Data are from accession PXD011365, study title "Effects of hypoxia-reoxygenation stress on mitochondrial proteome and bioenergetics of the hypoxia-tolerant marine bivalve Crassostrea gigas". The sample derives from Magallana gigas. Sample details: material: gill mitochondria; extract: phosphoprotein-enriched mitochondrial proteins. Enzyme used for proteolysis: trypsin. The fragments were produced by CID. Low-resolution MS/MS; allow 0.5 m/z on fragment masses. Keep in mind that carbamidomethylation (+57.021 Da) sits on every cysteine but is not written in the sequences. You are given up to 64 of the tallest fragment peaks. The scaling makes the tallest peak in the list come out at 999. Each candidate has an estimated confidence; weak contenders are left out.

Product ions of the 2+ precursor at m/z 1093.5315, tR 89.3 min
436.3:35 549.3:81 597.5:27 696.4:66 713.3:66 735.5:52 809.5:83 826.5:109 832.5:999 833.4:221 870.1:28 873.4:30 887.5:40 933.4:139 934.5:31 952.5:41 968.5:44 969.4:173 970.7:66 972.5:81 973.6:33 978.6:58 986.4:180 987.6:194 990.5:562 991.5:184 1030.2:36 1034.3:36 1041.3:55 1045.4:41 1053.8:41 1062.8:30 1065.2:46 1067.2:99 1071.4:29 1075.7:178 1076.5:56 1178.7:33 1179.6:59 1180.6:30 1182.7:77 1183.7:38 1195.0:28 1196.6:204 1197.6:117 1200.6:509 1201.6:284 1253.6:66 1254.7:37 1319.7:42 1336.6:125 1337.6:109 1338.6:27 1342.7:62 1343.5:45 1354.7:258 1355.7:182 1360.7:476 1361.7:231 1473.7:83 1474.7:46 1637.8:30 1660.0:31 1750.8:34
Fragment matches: 436.3 is y3 | 549.3 is y4 | 735.5 is y6 | 832.5 is y7 | 933.4 is y8 | 990.5 is y9 | 1200.6 is y11 | 1360.7 is y12 | 1473.7 is y13 | 887.5 is y16^2 | 987.6 is y18^2 | 713.3 is b7 | 826.5 is b8 | 986.4 is b9 | 1196.6 is b11 | 1253.6 is b12 | 1354.7 is b13 | 1637.8 is b16 | 1750.8 is b17 | 972.5 is y9-H2O | 1182.7 is y11-H2O | 1342.7 is y12-H2O | 696.4 is b7-NH3 | 809.5 is b8-NH3 | 968.5 is b9-H2O | 969.4 is b9-NH3 | 1178.7 is b11-H2O | 1179.6 is b11-NH3 | 1336.6 is b13-H2O | 833.4 is y7 isotope | 934.5 is y8 isotope | 973.6 is y9-H2O isotope | 991.5 is y9 isotope | 1180.6 is b11-NH3 isotope | 1183.7 is y11-H2O isotope | 1197.6 is b11 isotope | 1201.6 is y11 isotope | 1254.7 is b12 isotope | 1355.7 is b13 isotope | 1361.7 is y12 isotope | 1474.7 is y13 isotope
Matches:
1. VIAENGEICPIGTPGELCTR (confidence 0.99)
Modifications: only the fixed ones | Formula: C91H152N26O32S2 | Calculated mass: 2185.0507 Da | Error: -1.0 ppm | Matched intensity: 84% | Cleavages seen: 11 of 19 | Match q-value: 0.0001 | Observed mass: 2185.048 Da | Stretches of unproven order: V1-I2, A3-E4, N5-E7, P10-I11, G15-E16, C18-R20